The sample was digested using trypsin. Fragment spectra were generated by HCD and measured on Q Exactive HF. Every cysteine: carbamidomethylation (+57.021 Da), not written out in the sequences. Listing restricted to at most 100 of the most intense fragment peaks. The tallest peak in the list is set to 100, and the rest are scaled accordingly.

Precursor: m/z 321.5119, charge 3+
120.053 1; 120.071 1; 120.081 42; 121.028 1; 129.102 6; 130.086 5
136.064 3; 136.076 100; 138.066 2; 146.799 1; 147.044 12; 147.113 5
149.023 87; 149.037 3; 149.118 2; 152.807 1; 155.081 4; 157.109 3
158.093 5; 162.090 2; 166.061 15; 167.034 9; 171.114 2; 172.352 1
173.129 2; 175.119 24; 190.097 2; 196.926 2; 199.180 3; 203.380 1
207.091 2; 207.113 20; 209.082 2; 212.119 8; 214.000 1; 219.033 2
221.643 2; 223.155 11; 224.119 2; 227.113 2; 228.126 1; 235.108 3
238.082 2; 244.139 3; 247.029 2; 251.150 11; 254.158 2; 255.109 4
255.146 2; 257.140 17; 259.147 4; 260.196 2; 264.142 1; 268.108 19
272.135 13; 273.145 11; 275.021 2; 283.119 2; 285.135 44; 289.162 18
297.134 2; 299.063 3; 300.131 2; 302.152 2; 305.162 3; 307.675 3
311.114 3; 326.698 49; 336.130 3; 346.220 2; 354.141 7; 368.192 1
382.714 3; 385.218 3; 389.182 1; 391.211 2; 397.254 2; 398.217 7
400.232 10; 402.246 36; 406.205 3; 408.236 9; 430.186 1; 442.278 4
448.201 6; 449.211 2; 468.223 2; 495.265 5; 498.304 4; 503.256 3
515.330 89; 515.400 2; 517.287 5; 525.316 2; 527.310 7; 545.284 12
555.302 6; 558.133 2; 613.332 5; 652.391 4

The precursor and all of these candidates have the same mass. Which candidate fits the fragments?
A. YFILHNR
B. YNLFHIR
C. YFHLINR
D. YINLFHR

Selected: C, YFHLINR.

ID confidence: 0.99
What each peak is: 175.119 (y1), 289.162 (y2), 402.246 (y3), 515.330 (y4), 652.391 (y5), 326.698 (y5++), 400.232 (y6++), 448.201 (b3), 157.109 (y1-H2O), 158.093 (y1-NH3), 272.135 (y2-NH3), 385.218 (y3-NH3), 498.304 (y4-NH3), 430.186 (b3-H2O), 223.155 (internal HL-CO), 251.150 (internal HL), 257.140 (internal FH-CO), 285.135 (internal FH), 398.217 (internal FHL), 120.081 (imm(F)), 136.076 (imm(Y))